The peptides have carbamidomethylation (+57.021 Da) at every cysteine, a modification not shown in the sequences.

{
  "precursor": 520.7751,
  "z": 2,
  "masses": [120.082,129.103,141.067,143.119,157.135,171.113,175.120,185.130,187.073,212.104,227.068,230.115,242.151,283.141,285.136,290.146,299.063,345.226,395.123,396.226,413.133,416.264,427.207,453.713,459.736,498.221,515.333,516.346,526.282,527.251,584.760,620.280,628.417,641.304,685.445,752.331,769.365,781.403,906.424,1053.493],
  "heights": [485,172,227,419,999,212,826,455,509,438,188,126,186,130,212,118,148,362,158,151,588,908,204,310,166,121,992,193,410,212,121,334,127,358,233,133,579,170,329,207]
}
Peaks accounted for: y1 175.120, b2 227.068, int AGI 242.151, y3 345.226, b4-18 395.123, b4 413.133, y4 416.264, y5 515.333, y6 628.417, y7 685.445
First choice: [Gln->pyro-Glu]-QDEGLVAGIR
Certainty: 0.99
Elemental formula: C44H73N13O16
Precursor error: +5.6 ppm
Intensity explained: 35%
Bond coverage: 7 of 9
Measured neutral mass: 1039.536 Da

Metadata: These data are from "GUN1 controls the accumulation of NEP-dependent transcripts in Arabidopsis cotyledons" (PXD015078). Species: Arabidopsis thaliana. The sample: strain: Col-0; genotype: wild type; material: seedlings (cotyledons); treatment: lincomycin; time: 6 days after sowing; extract: soluble protein fraction. The protease used was trypsin. MS instrument: Q Exactive.